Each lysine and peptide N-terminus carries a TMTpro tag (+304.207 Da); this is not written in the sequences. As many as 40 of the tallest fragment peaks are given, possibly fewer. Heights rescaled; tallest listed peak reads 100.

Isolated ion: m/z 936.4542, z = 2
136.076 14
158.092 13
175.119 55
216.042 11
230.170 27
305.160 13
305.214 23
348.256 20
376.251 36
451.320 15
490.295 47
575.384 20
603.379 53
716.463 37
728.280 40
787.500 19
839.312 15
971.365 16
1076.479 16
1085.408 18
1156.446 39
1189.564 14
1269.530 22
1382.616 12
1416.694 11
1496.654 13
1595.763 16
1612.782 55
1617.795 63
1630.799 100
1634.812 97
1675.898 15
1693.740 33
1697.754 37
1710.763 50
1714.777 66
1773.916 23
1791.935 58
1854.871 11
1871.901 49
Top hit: ANLLANNEYY(ph)FR, 50%; else ANLLANNEY(ph)YFR, 45%
Localization is not certain.
Source protein: Titin (TTN, Q8WZ42)
Protein positions: 18989-19000
Precursor neutral mass: 1870.894 Da
Peak annotations (first sequence):
- y1, 175.119
- b3, 603.379
- precursor, 1871.901
- b2, 490.295
- y4, 728.280
- y8, 1156.446
- b4, 716.463
- b1, 376.251
- tag ion, 305.214
- y9, 1269.530
- a1, 348.256
- a3, 575.384
- b5, 787.500
- y7, 1085.408
- y6, 971.365
- y5-H2O, 839.312
- Imm-Y, 136.076
- y11, 1496.654
- y1-NH3, 158.092
- y2-NH3, 305.160
- y10, 1382.616
- Imm-Y(ph), 216.042

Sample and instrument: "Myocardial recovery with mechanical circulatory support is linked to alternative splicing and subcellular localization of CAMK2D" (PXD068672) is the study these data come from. The sample originates from Homo sapiens. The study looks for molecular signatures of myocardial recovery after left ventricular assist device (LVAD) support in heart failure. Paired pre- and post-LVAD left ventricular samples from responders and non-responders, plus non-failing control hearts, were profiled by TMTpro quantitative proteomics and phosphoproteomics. Recorded for this sample: material: left ventricular myocardium. The proteins had been digested by trypsin. The measurements were made on Q Exactive HF-X. Where isotope peaks gave a fragment's charge, it was converted to its singly charged m/z.